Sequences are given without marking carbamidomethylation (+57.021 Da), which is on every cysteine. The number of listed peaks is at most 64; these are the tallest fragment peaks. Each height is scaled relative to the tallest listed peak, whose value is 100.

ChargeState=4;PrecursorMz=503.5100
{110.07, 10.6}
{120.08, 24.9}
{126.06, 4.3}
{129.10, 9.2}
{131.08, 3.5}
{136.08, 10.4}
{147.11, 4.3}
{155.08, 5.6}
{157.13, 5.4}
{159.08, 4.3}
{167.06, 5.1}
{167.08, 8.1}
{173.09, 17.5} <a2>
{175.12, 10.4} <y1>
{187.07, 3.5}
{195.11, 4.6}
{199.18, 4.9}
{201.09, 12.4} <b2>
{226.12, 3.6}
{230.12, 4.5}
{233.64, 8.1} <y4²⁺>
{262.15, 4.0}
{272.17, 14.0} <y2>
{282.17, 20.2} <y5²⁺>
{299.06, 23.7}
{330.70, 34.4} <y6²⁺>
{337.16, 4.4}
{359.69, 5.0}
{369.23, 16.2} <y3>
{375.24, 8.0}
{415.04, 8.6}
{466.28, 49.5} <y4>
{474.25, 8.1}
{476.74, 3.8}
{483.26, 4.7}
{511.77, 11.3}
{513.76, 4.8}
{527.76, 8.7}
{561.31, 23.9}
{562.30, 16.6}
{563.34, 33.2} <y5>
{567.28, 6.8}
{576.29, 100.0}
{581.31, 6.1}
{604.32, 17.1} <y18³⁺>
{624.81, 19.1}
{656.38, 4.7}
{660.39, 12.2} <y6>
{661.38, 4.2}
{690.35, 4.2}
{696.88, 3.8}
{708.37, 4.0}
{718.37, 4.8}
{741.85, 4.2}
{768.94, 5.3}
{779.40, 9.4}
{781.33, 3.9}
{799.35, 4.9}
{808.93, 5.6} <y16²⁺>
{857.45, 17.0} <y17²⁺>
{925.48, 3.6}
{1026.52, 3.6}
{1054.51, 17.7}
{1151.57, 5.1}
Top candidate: AEPPGGGWRGSLGEPPPPPR (0.90)
Elemental formula: C90H135N27O26; Calculated monoisotopic mass: 2010.0072 Da; Mass error: +1.9 ppm; Backbone bonds with an ion: 9 of 19; From protein: C-Jun-amino-terminal kinase-interacting protein 1 (MAPK8IP1, Q9UQF2); Location: 345-364; Neutral mass: 2010.011 Da; Residues whose order the peaks leave open: A1-E2, G5-E14

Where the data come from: Derived from Homo sapiens. Proteins were proteolysed with trypsin. Fragmentation technique: HCD.